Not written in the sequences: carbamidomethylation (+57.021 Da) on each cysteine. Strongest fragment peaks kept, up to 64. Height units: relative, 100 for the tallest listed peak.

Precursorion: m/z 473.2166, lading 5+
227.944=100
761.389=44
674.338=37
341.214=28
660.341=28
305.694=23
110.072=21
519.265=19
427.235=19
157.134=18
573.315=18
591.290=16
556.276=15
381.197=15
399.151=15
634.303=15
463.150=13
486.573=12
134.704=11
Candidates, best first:
  M[Oxidation]ADEAGSEAHHEDLGDAHGIKR (90%)
Formula: C95H148N32O37S
Monoisotopic mass: 2361.0404 Da
Precursor mass error: +2.6 ppm
Share of listed intensity explained: 41%
Backbone bonds with an ion: 7 of 21
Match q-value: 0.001
Neutral mass: 2361.047 Da
Ions assigned:
227.944=100 (?)
761.389=44 (?)
674.338=37 (y12 2+)
341.214=28 (y6 2+)
660.341=28 (?)
305.694=23 (y5 2+)
110.072=21 (H immonium)
519.265=19 (y14 3+)
427.235=19 (y8 2+)
157.134=18 (?)
573.315=18 (?)
591.290=16 (y16 3+)
556.276=15 (?)
381.197=15 (?)
399.151=15 (b4-CH4SO)
634.303=15 (?)
463.150=13 (b4)
486.573=12 (?)
134.704=11 (?)

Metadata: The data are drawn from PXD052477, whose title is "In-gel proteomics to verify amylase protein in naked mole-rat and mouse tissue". The study's record names Mus musculus and Heterocephalus glaber. Experimental condition: extract: in-gel tryptic digest. Protein digestion was performed with trypsin. Peptides were fragmented with HCD and the spectra were recorded on Orbitrap Exploris 480.